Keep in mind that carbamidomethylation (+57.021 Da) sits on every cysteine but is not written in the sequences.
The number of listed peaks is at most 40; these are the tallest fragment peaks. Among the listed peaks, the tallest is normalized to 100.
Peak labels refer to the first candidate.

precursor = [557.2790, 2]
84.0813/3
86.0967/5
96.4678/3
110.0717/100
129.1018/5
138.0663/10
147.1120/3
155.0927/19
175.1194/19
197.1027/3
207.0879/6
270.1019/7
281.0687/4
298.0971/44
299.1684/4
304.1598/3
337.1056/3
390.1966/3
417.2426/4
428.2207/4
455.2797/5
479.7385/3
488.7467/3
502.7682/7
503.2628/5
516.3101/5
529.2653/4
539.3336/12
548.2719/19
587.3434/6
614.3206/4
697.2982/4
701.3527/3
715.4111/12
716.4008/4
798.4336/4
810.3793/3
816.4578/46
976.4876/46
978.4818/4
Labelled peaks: {"175.1194": "y1+ +R", "304.1598": "y2+ +E", "417.2426": "y3+ +I", "516.3101": "y4+ +V", "587.3434": "y5+ +A", "715.4111": "y6+ +Q", "816.4578": "y7+ +T", "976.4876": "y8+ +C", "488.7467": "y8++", "298.0971": "b2+ +HC", "697.2982": "b6+", "810.3793": "b7+ +I", "798.4336": "y7-H2O+", "479.7385": "y8-H2O++", "270.1019": "a2+", "548.2719": "precursor-H2O++", "299.1684": "internal QAV", "86.0967": "L/I immonium", "110.0717": "H immonium"}
Sequences that fit:
1. HCTQAVIER (prob. 0.99)
Mods: only the fixed ones; Theoretical neutral mass: 1112.5397 Da; Precursor error: +3.4 ppm; Cleavages seen: 8 of 8; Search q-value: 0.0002; Protein match: Golgi apparatus protein 1 (WBGene00092438, A0A8R1U4X7); Residues: 1064-1072; Taxon: Pristionchus pacificus; Precursor neutral mass: 1112.543 Da

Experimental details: Species in the dataset: Caenorhabditis briggsae and Pristionchus pacificus. The sample: material: whole animals (gravid adults); genotype: wild type; treatment: IgG control (rabbit IgG); time: adult; extract: immunoprecipitation. The proteins were cleaved with trypsin. Fragmentation by HCD; spectra measured on Q Exactive Plus.